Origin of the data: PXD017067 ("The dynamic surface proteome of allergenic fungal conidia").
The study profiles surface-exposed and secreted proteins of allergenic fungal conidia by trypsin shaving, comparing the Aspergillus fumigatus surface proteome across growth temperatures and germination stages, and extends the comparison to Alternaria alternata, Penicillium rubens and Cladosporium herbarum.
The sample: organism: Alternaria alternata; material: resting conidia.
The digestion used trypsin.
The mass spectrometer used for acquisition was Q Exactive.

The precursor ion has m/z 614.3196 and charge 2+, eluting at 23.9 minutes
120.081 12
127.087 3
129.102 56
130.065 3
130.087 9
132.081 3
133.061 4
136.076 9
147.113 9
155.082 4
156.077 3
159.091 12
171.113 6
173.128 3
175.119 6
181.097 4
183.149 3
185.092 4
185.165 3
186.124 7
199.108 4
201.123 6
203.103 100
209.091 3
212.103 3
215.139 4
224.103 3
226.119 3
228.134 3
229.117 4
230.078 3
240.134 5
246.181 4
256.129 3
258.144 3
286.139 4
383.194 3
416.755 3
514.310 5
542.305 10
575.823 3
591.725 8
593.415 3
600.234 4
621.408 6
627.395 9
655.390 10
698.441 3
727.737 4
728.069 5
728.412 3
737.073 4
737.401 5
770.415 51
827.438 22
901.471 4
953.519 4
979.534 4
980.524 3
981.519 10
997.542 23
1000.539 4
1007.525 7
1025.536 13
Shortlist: {"GRASGLLDGPTPS": "90%"}
PTMs: none | Molecular formula: C51H86N16O19 | Theoretical neutral mass: 1226.6255 Da | Mass error: -0.7 ppm | Backbone bonds with an ion: 5 of 12 | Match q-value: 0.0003 | Peptide ends: one end was not made by the enzyme | Residues whose order the peaks leave open: G1-L6, P10-T11, P12-S13
Peaks accounted for:
120.081 12 ?
127.087 3 internal GP-CO
129.102 56 ?
130.065 3 ?
130.087 9 ?
132.081 3 ?
133.061 4 ?
136.076 9 ?
147.113 9 ?
155.082 4 internal GP
156.077 3 ?
159.091 12 ?
171.113 6 internal GL
173.128 3 ?
175.119 6 ?
181.097 4 internal PT-H2O
183.149 3 ?
185.092 4 y(2)-H2O
185.165 3 ?
186.124 7 ?
199.108 4 internal PT
201.123 6 internal LD-CO
203.103 100 y(2)
209.091 3 ?
212.103 3 ?
215.139 4 ?
224.103 3 ?
226.119 3 ?
228.134 3 ?
229.117 4 internal LD
230.078 3 ?
240.134 5 internal SGL-H2O
246.181 4 ?
256.129 3 internal GPT
258.144 3 internal SGL
286.139 4 y(3)-H2O
383.194 3 y(4)-H2O
416.755 3 ?
514.310 5 a(6)
542.305 10 b(6)
575.823 3 ?
591.725 8 ?
593.415 3 ?
600.234 4 ?
621.408 6 ?
627.395 9 a(7)
655.390 10 b(7)
698.441 3 ?
727.737 4 ?
728.069 5 ?
728.412 3 ?
737.073 4 ?
737.401 5 ?
770.415 51 b(8)
827.438 22 b(9)
901.471 4 ?
953.519 4 ?
979.534 4 ?
980.524 3 ?
981.519 10 ?
997.542 23 a(11)
1000.539 4 ?
1007.525 7 b(11)-H2O
1025.536 13 b(11)